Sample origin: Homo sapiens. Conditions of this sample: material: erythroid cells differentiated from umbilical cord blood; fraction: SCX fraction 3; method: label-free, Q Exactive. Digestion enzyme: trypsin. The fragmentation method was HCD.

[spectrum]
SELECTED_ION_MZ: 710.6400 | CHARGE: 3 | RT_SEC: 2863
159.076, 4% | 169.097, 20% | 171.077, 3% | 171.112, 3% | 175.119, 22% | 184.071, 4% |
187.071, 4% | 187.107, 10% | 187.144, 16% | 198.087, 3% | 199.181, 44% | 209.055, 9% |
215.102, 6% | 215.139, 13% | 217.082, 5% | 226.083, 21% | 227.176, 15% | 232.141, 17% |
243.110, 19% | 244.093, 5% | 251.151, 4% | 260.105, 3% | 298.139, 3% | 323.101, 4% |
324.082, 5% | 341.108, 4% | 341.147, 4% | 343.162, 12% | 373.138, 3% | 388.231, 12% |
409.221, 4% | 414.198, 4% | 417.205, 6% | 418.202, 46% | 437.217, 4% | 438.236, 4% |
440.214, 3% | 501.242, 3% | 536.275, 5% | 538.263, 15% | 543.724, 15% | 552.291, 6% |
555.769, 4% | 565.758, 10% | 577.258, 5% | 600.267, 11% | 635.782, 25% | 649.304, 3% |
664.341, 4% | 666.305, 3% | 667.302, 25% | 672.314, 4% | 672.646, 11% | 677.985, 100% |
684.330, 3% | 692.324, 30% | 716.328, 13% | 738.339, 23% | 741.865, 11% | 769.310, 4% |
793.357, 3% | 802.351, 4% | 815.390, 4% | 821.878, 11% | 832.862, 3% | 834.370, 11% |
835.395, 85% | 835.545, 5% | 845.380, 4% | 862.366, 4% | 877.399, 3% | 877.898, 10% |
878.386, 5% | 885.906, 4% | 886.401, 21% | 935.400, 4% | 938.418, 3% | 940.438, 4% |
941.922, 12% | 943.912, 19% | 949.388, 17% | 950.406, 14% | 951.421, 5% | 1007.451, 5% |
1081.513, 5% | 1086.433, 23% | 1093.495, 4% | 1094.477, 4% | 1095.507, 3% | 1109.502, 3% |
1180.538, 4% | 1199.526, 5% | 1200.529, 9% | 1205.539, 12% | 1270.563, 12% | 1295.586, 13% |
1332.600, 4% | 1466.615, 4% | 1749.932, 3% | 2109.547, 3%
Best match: NQDEC[Carbamidomethyl]VIALHDC[Carbamidomethyl]NGDVNR isolated at M+1
Certainty: 90%
Also possible: none
Modifications: carbamidomethylation on C5 and carbamidomethylation on C12
Elemental formula: C83H133N29O33S2
Explained intensity: 31%
Protein's organism: Homo sapiens
Neutral mass: 2128.898 Da (M+1 peak)
Stretches of unproven order: N1-Q2, C12-D15, V16-N17
Fragment ions: y1 at 175.119 | b2-NH3 at 226.083 | b2 at 243.110 | b3-NH3 at 341.108 | internal-QDE at 373.138 | y3 at 388.231 | internal-ALHD at 437.217 | y9++ at 543.724 | y10++ at 600.267 | y11++ at 635.782 | y12++ at 692.324 | y13++ at 741.865 | y14++ at 821.878 | y15-H2O++ at 877.399 | y15-NH3++ at 877.898 | y15++ at 886.401 | y16-NH3++ at 935.400 | y16++ at 943.912 | y8 at 949.388 | y9 at 1086.433 | b10 at 1180.538 | y10 at 1199.526 | y10 13C at 1200.529 | y11 at 1270.563 | b11 at 1295.586